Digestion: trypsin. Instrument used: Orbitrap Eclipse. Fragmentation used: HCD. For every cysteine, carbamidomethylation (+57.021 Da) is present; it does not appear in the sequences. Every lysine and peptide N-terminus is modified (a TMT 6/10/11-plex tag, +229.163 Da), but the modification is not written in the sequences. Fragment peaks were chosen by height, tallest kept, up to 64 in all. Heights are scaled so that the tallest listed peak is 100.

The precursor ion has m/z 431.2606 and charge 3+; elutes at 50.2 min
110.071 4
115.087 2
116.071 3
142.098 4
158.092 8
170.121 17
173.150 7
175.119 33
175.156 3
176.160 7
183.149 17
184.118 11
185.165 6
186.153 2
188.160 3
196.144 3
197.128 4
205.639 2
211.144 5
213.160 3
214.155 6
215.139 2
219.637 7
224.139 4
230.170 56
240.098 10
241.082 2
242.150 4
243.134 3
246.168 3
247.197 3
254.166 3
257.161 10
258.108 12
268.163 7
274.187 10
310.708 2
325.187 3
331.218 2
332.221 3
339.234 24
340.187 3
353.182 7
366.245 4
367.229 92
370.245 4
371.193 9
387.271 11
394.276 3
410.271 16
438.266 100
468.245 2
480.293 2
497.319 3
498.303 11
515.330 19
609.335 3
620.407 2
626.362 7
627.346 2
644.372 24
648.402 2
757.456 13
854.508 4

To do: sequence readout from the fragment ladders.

Precursor m/z 431.2606 at 3+ works out to 1290.760 Da neutral mass.

Stepping through the y ions from the C-terminus, beginning from water plus a proton (19.018):
y1 175.119: +156.101 = R
y2 274.187: +99.068 = V
y3 387.271: +113.084 = L/I
y4 515.330: +128.059 = Q
y5 644.372: +129.042 = E
y6 757.456: +113.084 = L/I
y7 854.508: +97.052 = P
Last y -> MH+ (whole peptide): 437.26 = possibly A + H, after taking off the terminal +229.16 (order not shown)

Start at 1.007 (a proton) and follow the b series from the N-terminus:
b1 367.229: +366.222 = H with the terminal +229.16
b2 438.266: +71.037 = A
b4 648.402: +210.136 = possibly L/I + P (order not shown)

With a calculated mass of 1290.761 Da, HAPLEQLVR is the matched peptide. Caveat: nothing in these steps tells L from I.

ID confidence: very high
Peak labels:
ion	m/z
imm(H)	110.07
y1-NH3	158.09
y1	175.12
int PL-CO	183.15
b1²⁺	184.12
int LV-CO	185.17
int PL	211.14
int LV	213.16
int QL-CO	214.16
int LE-CO	215.14
b2²⁺	219.64
cleaved tag	230.17
int EQ-H2O	240.10
int QL	242.15
int LE	243.13
y2-NH3	257.16
int EQ	258.11
b3²⁺	268.16
y2	274.19
a1	339.23
int PLE	340.19
int LEQ-H2O	353.18
b1	367.23
y3-NH3	370.25
int LEQ	371.19
y3	387.27
a2	410.27
b2	438.27
int PLEQ	468.25
y4-H2O	497.32
y4-NH3	498.30
y4	515.33
a4	620.41
y5-H2O	626.36
y5-NH3	627.35
y5	644.37
b4	648.40
y6	757.46
y7	854.51